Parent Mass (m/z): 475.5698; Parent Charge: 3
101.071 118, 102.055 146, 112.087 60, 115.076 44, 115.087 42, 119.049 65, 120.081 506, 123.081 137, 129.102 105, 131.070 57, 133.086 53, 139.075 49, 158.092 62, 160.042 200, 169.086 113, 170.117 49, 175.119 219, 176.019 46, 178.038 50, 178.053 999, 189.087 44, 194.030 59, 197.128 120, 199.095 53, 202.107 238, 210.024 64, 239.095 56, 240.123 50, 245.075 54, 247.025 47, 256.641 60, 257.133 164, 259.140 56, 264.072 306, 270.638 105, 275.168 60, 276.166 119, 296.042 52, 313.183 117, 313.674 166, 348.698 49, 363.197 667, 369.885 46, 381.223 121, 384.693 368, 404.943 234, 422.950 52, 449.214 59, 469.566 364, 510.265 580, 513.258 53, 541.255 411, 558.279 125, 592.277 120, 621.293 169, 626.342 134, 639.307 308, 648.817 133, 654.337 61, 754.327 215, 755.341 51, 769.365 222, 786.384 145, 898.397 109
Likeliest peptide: QLRC(cam)IDEFSTR 0.99
PTMs: carbamidomethylation on C4
Formula: C59H97N19O20S
Theoretical neutral mass: 1423.6878 Da
Explained intensity: 57%
Cleavages seen: 9 of 10
Protein: Outer dense fiber protein 1 (ODF1, Q14990)
Organism: Homo sapiens
Residues the ladder does not order: R3-C4
Fragment ions:
363.197  y3+
510.265  y4+
120.081  imm. F
541.255  b4-NH3+
384.693  b6-H2O++
469.566  precursor-H2O+++
639.307  y5+
769.365  b6-NH3+
175.119  y1+
754.327  y6+
621.293  y5-H2O+
102.055  imm. E
786.384  b6+
648.817  y10++
558.279  b4+
381.223  b3-NH3+
592.277  y9++
276.166  y2+
101.071  a1+
898.397  b7-NH3+
270.638  b4-H2O++
158.092  y1-NH3+
654.337  b5-NH3+
112.087  imm. R-NH3
449.214  b7-H2O++
259.140  y2-NH3+
245.075  internal-DE
189.087  internal-ST

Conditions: Taxonomy: Homo sapiens. Digestion protease: trypsin. Fragmentation mode: HCD.